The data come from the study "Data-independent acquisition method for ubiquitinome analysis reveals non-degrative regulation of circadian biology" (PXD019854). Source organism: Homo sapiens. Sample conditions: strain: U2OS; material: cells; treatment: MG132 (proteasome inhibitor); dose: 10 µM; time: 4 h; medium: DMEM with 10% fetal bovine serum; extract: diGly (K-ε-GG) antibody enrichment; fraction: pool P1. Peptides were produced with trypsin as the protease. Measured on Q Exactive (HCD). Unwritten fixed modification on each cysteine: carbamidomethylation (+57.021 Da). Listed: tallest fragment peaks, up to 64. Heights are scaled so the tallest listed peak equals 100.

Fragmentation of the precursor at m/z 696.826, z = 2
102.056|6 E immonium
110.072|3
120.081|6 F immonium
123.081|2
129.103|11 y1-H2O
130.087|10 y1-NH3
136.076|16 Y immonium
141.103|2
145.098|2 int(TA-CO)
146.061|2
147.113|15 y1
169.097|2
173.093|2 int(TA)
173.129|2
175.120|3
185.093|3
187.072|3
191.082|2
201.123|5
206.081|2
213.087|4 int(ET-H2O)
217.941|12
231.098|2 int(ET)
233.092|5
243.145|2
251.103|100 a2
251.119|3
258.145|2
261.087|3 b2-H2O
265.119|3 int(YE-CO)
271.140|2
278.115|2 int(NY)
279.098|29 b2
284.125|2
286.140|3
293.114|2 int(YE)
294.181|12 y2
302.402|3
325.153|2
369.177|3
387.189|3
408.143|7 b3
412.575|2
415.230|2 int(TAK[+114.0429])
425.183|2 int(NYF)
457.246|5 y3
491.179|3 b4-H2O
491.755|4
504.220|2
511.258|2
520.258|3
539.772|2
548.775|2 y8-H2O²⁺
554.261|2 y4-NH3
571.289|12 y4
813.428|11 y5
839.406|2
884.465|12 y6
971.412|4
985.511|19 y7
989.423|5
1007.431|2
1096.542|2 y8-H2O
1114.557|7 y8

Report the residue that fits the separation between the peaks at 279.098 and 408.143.
Between the peaks lies a gap of 129.045, matching glutamate (E), for which the residue mass is 129.043.

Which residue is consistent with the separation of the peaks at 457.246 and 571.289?
Spacing 114.043 -> asparagine (N), residue mass 114.043.

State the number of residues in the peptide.
Peptide length = 10 residues.

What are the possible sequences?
{"DYETAK[+114.0429]NYFK": "99%"}

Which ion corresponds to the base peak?
Identity of m/z 251.103: a2 - the first 2 residues (DY), charge 1+, minus CO.

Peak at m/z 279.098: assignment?
For m/z 279.098, the assignment is b2: the first 2 residues (DY), charge 1+.